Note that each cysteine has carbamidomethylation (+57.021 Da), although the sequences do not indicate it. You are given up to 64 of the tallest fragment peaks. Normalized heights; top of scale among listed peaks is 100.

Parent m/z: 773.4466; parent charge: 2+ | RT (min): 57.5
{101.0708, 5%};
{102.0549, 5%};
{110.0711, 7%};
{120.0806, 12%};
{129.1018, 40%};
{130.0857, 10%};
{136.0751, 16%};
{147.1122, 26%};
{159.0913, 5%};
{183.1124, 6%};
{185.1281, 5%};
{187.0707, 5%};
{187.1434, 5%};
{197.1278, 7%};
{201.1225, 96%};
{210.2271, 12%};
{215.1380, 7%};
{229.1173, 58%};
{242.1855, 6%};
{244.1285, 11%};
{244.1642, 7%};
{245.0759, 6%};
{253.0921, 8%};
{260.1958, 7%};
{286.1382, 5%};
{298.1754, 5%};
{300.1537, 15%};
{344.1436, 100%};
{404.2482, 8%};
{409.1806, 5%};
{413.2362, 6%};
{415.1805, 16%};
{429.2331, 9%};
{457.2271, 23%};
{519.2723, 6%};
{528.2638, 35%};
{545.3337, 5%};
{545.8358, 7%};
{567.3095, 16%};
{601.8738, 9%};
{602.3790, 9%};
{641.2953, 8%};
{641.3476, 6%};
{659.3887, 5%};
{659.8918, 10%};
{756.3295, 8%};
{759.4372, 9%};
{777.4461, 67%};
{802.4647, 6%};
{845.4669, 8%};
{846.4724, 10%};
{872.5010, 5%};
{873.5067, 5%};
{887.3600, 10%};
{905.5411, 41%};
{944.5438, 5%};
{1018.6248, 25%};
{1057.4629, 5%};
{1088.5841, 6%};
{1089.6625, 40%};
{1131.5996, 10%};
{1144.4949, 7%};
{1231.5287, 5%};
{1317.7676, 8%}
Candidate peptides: {"DIDIAIKPIYGSLK": "99%"}
Mods: none | Monoisotopic mass: 1544.8814 Da | Mass error: -1.8 ppm | Bond coverage: 10 of 13 | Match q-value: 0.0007 | Protein: Uncharacterized protein LOC116301511 (LOC116301511, A0A6P8II92) | Location: 572-585 | Precursor neutral mass: 1544.879 Da | Order not shown by the fragments: D1-I2, P8-I9, G11-S12
Fragment assignments:
m/z 129.1018: y1-H2O
m/z 130.0857: y1-NH3
m/z 136.0751: imm Y
m/z 147.1122: y1
m/z 185.1281: int(IA)
m/z 201.1225: a2
m/z 229.1173: b2
m/z 242.1855: y2-H2O
m/z 260.1958: y2
m/z 300.1537: int(DIA)
m/z 344.1436: b3
m/z 404.2482: y4
m/z 413.2362: int(IDIA)
m/z 429.2331: a4
m/z 457.2271: b4
m/z 528.2638: b5
m/z 545.3337: y10++
m/z 545.8358: y10++ 13C
m/z 567.3095: y5
m/z 601.8738: y11++
m/z 602.3790: y11++ 13C
m/z 641.3476: b6
m/z 659.3887: y12++
m/z 759.4372: y7-H2O
m/z 777.4461: y7
m/z 905.5411: y8
m/z 1018.6248: y9
m/z 1089.6625: y10
m/z 1317.7676: y12

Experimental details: organism=Actinia fragacea. Conditions of this sample: extract: SDT buffer protein extract, trypsin digest. The proteins had been digested by trypsin. Mass spectrometer: Q Exactive HF. Fragmentation method: HCD.